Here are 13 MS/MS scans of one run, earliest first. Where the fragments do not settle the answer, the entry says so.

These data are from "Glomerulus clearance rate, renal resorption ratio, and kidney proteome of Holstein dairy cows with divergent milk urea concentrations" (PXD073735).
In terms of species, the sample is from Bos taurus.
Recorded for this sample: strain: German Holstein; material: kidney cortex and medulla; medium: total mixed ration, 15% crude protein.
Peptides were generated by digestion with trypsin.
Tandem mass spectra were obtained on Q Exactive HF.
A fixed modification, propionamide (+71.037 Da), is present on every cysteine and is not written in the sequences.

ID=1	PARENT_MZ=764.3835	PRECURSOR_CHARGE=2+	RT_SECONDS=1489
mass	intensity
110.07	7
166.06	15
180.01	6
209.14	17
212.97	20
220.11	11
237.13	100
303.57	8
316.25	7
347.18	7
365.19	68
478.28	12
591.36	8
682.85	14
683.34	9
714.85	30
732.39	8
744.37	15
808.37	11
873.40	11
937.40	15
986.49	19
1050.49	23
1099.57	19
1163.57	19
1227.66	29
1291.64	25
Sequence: VHQILEGSNEVM[Oxidation]R - 99%
Modifications: oxidation on M12 | Error: +0.9 ppm | Matched intensity: 80% | Source protein: Isobutyryl-CoA dehydrogenase, mitochondrial (ACAD8, Q0NXR6) | Location: 394-406 | Observed mass: 1526.752 Da
Peak assignments:
ion	m/z
b2+	237.13
b3+	365.19
y12++	714.85
y11+	1291.64
y9+	1050.49
y9-CH4SO+	986.49
y10+	1163.57
y10-CH4SO+	1099.57
a2+	209.14
y8+	937.40
y7-CH4SO+	744.37
y12-CH4SO++	682.85
b4+	478.28
y8-CH4SO+	873.40
y7+	808.37
precursor-CH4SO++	732.39
b5+	591.36
Imm-H	110.07
b3-H2O+	347.18

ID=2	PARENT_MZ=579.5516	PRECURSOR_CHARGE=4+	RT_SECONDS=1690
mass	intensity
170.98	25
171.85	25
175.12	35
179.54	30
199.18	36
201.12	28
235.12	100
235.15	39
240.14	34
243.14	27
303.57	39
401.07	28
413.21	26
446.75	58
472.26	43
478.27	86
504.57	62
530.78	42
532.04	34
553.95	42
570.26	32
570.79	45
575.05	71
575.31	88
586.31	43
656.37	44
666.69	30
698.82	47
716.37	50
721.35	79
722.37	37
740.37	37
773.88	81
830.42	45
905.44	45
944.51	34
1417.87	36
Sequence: GDKELLIDNEKVTSGHTTTTR - 90%
Modifications: none | Error: +0.4 ppm | Matched intensity: 37% | Source protein: Fibrinogen alpha chain (FGA, P02672) | Location: 432-452 | Observed mass: 2314.177 Da
Peak assignments:
ion	m/z
precursor-H2O++++ isotope	575.31
y4+	478.27
y14++	773.88
precursor-H2O++++	575.05
y6+	716.37
y15++	830.42
b6+	656.37
y11-NH3++	586.31
y10++	530.78
y15+++	553.95
y1+	175.12

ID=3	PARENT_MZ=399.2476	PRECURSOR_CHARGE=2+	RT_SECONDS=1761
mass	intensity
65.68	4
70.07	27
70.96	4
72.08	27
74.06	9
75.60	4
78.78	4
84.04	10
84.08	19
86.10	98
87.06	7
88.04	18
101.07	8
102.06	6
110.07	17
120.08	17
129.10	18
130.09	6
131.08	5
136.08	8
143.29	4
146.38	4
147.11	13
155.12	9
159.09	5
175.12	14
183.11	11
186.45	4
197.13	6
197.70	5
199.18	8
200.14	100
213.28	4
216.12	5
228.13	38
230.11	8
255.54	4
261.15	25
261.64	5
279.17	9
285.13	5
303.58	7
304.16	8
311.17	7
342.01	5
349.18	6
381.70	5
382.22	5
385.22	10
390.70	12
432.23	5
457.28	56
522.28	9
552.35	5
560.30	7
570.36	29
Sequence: NIIPVNK - 85% or something else - 15%
Modifications: none | Error: -0.1 ppm | Matched intensity: 61% | Source protein: Mitochondrial 2-oxodicarboxylate carrier (SLC25A21, A0JN87) | Location: 195-201 | Observed mass: 796.481 Da
Peak assignments:
ion	m/z
a2+	200.14
Imm-L/I	86.10
y4+	457.28
b2+	228.13
y5+	570.36
Imm-P	70.07
Imm-V	72.08
y2+	261.15
Imm-K-NH3	84.08
y1-H2O+	129.10
y1+	147.11
internal-PVN	311.17
a1+	87.06
internal-PV	197.13
y1-NH3+	130.09

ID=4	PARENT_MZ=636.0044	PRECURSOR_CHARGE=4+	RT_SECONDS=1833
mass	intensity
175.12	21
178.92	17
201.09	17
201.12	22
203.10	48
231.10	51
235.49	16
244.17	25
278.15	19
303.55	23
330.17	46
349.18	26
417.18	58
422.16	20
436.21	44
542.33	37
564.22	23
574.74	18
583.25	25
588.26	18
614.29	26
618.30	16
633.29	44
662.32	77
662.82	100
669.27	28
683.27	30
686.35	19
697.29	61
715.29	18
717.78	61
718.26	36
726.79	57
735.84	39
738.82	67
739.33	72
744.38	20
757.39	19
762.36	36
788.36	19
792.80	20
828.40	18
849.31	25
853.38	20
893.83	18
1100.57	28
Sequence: GPPSHGGHMDDGGYSMNFNM[Oxidation]SSSR - 90%
Modifications: oxidation on M20 | Error: -0.7 ppm | Matched intensity: 27% | Source protein: RNA binding motif protein X-linked (RBMX, D3JUI8) | Location: 121-144 | Observed mass: 2539.988 Da
Peak assignments:
ion	m/z
y6+	697.29
b15-H2O++	717.78
b15++	726.79
y6-CH4SO+	633.29
y4+	436.21
b14++	683.27
y3+	349.18
y5+	583.25
b17++	849.31
b12-H2O++	564.22
y1+	175.12

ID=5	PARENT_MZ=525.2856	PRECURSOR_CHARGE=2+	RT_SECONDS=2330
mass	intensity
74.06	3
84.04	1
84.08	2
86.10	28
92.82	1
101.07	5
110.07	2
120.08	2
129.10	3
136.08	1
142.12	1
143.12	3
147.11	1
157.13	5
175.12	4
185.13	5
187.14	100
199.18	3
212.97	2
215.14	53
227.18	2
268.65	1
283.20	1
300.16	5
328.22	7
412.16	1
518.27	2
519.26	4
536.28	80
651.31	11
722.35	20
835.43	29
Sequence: TLLADPTYR - 99%
Modifications: none | Error: +1.3 ppm | Matched intensity: 93% | Observed mass: 1048.557 Da
Peak assignments:
ion	m/z
a2+	187.14
y4+	536.28
b2+	215.14
y7+	835.43
Imm-L/I	86.10
y6+	722.35
y5+	651.31
b3+	328.22
internal-LAD	300.16
internal-LA-CO	157.13
internal-LA	185.13
y1+	175.12
y4-NH3+	519.26
internal-LL-CO	199.18
a1+	74.06
y4-H2O+	518.27
internal-LL	227.18
Imm-Y	136.08
y4++	268.65

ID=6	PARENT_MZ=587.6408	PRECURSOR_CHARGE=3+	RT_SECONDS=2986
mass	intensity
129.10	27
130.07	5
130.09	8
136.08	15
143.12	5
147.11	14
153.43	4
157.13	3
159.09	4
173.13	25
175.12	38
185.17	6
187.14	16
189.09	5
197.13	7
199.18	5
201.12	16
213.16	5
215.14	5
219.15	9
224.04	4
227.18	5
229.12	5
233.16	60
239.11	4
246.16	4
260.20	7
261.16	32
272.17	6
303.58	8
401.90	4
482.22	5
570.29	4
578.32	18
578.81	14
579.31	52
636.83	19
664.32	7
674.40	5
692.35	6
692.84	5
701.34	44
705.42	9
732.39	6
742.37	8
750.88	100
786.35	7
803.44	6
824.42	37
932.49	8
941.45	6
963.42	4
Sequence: LFVEDSIHDQFVRR - 99%
Modifications: none | Error: +0.0 ppm | Matched intensity: 62% | Source protein: 10-formyltetrahydrofolate dehydrogenase (ALDH1L1, E1BMG9) | Location: 713-726 | Observed mass: 1759.901 Da
Peak assignments:
ion	m/z
y12++	750.88
a2+	233.16
y9++	579.31
y11++	701.34
y1+	175.12
y13++	824.42
b2+	261.16
internal-SI-CO	173.13
y10++	636.83
internal-SI	201.12
y5+	705.42
y12-NH3++	742.37
y11-H2O++	692.35
internal-VE	229.12
y11-NH3++	692.84

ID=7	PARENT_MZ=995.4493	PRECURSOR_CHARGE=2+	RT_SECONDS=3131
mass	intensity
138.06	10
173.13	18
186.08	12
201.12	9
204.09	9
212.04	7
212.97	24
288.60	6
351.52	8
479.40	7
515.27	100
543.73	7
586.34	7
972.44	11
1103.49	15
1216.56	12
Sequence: TVENGSDALMNLDDPPCK - 90%
Modifications: only the fixed ones | Error: +1.1 ppm | Matched intensity: 61% | Source protein: DAB adaptor protein 2 (DAB2, F1N371) | Location: 188-205 | Observed mass: 1988.884 Da
Peak assignments:
ion	m/z
y4+	515.27
a2+	173.13
y9+	1103.49
y8+	972.44
b2+	201.12
y9-NH3++	543.73

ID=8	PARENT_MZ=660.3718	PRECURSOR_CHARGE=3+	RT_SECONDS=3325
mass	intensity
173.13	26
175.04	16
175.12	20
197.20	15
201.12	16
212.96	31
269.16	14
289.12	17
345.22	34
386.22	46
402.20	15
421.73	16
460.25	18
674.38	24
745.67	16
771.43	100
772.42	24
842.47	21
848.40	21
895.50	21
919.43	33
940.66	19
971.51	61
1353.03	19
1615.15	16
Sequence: SLKPGALNNLEAPTIDGLR - 99%
Modifications: none | Error: +4.5 ppm | Matched intensity: 61% | Source protein: STAM-binding protein (STAMBP, F6PXF3) | Location: 258-276 | Observed mass: 1978.094 Da
Peak assignments:
ion	m/z
y7+	771.43
y9+	971.51
y7++	386.22
y3+	345.22
a2+	173.13
y6+	674.38
b9+	895.50
y8+	842.47
y1+	175.12
y4+	460.25
y8++	421.73
b2+	201.12

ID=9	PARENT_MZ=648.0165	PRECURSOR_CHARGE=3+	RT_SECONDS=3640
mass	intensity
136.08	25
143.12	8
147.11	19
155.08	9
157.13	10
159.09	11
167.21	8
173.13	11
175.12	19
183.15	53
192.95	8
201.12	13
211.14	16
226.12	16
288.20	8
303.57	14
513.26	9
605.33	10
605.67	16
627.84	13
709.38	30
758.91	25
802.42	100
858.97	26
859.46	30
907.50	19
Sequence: GAPISVYQVIVEEERPR - 90%
Modifications: none | Error: -2.2 ppm | Matched intensity: 74% | Source protein: Receptor-type tyrosine-protein phosphatase U (PTPRU, F1MD22) | Location: 619-635 | Observed mass: 1941.028 Da
Peak assignments:
ion	m/z
y13++	802.42
internal-PI-CO	183.15
y11++	709.38
y14++	858.97
Imm-Y	136.08
y12++	758.91
y1+	175.12
y15++	907.50
y15+++ isotope	605.67
internal-PI	211.14
b3+	226.12
y10++	627.84
internal-IS	201.12
internal-IS-CO	173.13
y15+++	605.33

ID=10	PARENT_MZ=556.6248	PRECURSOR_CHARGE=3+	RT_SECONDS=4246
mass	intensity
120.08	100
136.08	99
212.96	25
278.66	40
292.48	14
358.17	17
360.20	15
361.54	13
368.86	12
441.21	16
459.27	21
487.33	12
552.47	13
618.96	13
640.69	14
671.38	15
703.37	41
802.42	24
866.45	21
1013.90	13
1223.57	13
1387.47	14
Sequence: MPPYTIVYFPVQGR - 90%
Modifications: none | Error: -0.9 ppm | Matched intensity: 62% | Observed mass: 1666.853 Da
Peak assignments:
ion	m/z
Imm-F	120.08
Imm-Y	136.08
y5++	278.66
b7+	802.42
y4+	459.27
y7+	866.45
internal-PPY	358.17
internal-PPYTIV	671.38
y3+	360.20

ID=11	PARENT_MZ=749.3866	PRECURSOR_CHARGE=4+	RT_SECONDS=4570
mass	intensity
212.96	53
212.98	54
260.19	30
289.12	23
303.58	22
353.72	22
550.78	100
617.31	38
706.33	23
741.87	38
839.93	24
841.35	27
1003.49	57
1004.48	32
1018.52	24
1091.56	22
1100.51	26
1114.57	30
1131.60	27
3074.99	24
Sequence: NFQNIFPPSATLHLSNIPPSISEDDLK - 60% or something else - 40%
Observed mass: 2993.517 Da
Peak assignments:
ion	m/z
y10++	550.78
y9+	1003.49
b5+	617.31
y2+	260.19
y6+	706.33

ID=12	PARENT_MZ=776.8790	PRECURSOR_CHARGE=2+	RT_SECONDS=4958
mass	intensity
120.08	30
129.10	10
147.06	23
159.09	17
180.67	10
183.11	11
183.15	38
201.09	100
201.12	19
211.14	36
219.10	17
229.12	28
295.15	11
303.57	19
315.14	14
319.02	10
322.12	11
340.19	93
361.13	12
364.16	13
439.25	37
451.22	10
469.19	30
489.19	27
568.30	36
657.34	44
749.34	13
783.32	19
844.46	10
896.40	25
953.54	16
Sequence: FFCWQIPIEVEA - 90%
Modifications: only the fixed ones | Error: +0.2 ppm | Matched intensity: 62% | Source protein: NPC intracellular cholesterol transporter 2 (NPC2, P79345) | Location: 138-149 | Observed mass: 1551.743 Da
Peak assignments:
ion	m/z
y2-H2O+	201.09
internal-PIE	340.19
y6+	657.34
internal-PIEV	439.25
internal-PIEVE	568.30
b3+	469.19
Imm-F	120.08
internal-CWQ	489.19
b6+	896.40
b5+	783.32
y2+	219.10
Imm-W	159.09
b2+	295.15

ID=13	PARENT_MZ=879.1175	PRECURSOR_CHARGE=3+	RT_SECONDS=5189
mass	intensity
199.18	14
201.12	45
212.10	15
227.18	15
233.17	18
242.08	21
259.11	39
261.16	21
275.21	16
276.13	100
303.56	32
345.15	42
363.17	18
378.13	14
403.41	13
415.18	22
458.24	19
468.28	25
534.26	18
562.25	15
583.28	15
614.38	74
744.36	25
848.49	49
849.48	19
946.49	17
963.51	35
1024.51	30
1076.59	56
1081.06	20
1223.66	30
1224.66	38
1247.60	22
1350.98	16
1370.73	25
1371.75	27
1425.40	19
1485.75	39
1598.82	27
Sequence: FQSILADDFLDFFLDSFPELKK - 99%
Modifications: none | Error: +1.9 ppm | Matched intensity: 68% | Observed mass: 2634.331 Da
Peak assignments:
ion	m/z
b2+	276.13
y5+	614.38
y9+	1076.59
y7+	848.49
internal-SI	201.12
b3-H2O+	345.15
y12+	1485.75
b2-NH3+	259.11
y10+ isotope	1224.66
y8+	963.51
y10+	1223.66
y13+	1598.82
y11+	1370.73
internal-LADD	415.18
b11-H2O+	1247.60
internal-FL	261.16
b4-H2O+	458.24
b3+	363.17
y8-NH3+	946.49
y2+	275.21
internal-IL	227.18